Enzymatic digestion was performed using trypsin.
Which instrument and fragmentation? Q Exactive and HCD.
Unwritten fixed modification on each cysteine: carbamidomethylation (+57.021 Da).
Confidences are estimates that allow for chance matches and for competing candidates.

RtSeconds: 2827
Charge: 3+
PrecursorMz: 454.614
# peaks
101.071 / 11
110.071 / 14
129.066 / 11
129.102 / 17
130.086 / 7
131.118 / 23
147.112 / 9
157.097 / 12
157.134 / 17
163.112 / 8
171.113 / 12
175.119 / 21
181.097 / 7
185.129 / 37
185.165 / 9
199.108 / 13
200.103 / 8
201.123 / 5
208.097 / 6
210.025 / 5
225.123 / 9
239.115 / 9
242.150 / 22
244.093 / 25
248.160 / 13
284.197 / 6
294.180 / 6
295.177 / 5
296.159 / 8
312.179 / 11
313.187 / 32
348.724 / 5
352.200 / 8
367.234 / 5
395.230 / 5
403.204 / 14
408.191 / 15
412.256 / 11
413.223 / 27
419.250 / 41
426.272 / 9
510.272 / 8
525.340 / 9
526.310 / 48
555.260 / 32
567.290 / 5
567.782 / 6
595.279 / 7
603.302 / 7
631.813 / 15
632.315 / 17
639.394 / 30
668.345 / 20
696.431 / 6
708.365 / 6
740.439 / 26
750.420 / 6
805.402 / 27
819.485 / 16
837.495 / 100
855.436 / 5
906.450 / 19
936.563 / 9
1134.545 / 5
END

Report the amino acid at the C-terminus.
The residue is arginine (R).

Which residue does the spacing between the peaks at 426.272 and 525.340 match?
Spacing 99.068 -> valine (V), residue mass 99.068.

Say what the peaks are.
[(175.119, "y1"), (312.179, "y2"), (413.223, "y3"), (526.310, "y4"), (639.394, "y5"), (740.439, "y6"), (837.495, "y7"), (419.250, "y7(2+)"), (936.563, "y8"), (242.150, "b2"), (313.187, "b3"), (426.272, "b4"), (525.340, "b5"), (225.123, "b2-NH3"), (295.177, "b3-H2O"), (296.159, "b3-NH3"), (157.134, "internal AL-CO"), (171.113, "internal PT-CO"), (181.097, "internal PT-H2O"), (185.129, "internal AL"), (199.108, "internal PT"), (200.103, "internal QA"), (239.115, "internal TH"), (284.197, "internal ALV"), (352.200, "internal LTH"), (412.256, "internal QALV"), (101.071, "imm. Q"), (110.071, "imm. H")]

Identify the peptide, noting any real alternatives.
IQALVPTILTHR, almost certain, 99%

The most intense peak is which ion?
The identity of the m/z 837.495 peak is y7: the last 7 residues (PTILTHR), charge 1+.